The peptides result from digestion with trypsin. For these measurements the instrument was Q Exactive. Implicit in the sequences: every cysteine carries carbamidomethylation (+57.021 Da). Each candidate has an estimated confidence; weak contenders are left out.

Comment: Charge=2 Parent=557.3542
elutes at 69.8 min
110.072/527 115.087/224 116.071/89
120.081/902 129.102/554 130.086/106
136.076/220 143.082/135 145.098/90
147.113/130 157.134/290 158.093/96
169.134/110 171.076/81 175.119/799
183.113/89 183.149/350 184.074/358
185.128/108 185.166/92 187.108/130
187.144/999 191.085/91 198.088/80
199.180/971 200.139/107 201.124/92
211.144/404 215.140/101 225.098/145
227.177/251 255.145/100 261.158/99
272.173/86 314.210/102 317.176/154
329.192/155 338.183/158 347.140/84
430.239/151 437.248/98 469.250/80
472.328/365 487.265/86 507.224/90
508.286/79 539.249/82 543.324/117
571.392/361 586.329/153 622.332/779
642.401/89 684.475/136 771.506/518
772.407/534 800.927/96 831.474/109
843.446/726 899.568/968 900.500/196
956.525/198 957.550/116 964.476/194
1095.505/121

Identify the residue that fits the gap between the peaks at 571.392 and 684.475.
Subtraction gives 113.083, which matches the residue mass of leucine or isoleucine (L/I) (113.084).

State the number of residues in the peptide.
10 residues long.

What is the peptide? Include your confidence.
TIQSLVAILR
Confidence: secure

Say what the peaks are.
175.119 (y1), 472.328 (y4), 571.392 (y5), 684.475 (y6), 771.506 (y7), 899.568 (y8), 215.140 (b2), 543.324 (b5), 158.093 (y1-NH3), 187.144 (a2)